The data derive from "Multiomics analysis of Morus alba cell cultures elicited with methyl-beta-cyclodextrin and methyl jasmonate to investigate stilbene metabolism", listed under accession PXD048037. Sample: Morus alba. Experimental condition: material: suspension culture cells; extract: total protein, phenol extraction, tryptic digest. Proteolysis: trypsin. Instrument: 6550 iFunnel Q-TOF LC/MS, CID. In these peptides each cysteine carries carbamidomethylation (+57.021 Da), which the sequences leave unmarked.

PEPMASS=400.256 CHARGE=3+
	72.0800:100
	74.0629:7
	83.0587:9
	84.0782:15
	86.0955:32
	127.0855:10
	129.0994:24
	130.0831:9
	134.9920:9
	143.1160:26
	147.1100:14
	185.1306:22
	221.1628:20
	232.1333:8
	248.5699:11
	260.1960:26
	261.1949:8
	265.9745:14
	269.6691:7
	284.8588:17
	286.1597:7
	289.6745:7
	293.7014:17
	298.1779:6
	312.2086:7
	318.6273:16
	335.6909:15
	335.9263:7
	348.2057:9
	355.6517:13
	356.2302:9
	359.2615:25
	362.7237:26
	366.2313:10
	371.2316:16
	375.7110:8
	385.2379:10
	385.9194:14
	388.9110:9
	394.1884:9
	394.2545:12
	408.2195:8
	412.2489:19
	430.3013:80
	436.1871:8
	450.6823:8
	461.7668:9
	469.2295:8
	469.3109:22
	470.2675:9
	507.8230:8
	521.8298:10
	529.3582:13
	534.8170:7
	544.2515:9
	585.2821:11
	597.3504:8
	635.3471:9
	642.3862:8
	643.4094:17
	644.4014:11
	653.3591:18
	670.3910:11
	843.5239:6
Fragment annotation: y1 +K 147.1100; y2 +I 260.1960; y3 +V 359.2615; y4 +A 430.3013; y6 2+ +GV 293.7014; y7 +G 643.4094; y9 +LS 843.5239; y10 2+ +K[Carbamyl] 507.8230; b2 +IA 185.1306; b3 +K[Carbamyl] 356.2302; b4 +L 469.3109; b7 +SGG 670.3910; b8 2+ +V 385.2379; y11-NH3 2+ 534.8170; b5-H2O 2+ 269.6691; b6-H2O 2+ 298.1779; b7-NH3 653.3591; b10-NH3 2+ 461.7668; parent-H2O 3+ 394.2545; imm V 72.0800; imm L/I 86.0955
Best hit: IAK[Carbamyl]LSGGVAVIK
ID confidence: 40%
Other candidates: [Carbamyl]-IAKLSGGVAVIK [25%]; [Carbamyl]-LAKLSGGVAVLK [25%]